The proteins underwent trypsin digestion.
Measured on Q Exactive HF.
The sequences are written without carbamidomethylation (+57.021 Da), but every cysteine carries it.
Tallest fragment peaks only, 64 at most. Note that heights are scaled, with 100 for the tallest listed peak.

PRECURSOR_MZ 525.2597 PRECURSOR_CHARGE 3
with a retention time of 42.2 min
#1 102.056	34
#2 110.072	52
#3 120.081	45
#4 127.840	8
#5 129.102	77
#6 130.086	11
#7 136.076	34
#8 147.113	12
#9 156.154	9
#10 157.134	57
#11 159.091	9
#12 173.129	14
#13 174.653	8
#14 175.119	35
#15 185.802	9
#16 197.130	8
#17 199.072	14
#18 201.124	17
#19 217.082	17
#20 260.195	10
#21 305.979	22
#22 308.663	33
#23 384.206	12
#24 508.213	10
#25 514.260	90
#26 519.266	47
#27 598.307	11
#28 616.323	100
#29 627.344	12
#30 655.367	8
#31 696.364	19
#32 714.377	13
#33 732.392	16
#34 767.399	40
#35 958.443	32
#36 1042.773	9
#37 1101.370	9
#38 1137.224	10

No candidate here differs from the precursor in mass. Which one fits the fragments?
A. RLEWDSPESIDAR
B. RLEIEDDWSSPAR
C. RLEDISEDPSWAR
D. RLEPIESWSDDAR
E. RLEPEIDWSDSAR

C (RLEDISEDPSWAR). The counts of b and y ions that match are 1 for A, 1 for B, 8 for C, 1 for D and 1 for E.

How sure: confident
Identified fragments: 102.056 is E immonium, 159.091 is W immonium, 173.129 is internal IS-28, 175.119 is y_1, 199.072 is internal SE-18, 201.124 is internal IS, 217.082 is internal SE, 308.663 is y_5^2, 514.260 is b_4, 519.266 is y_4, 598.307 is y_5-18, 616.323 is y_5, 627.344 is b_5, 696.364 is b_6-18, 714.377 is b_6, 958.443 is b_8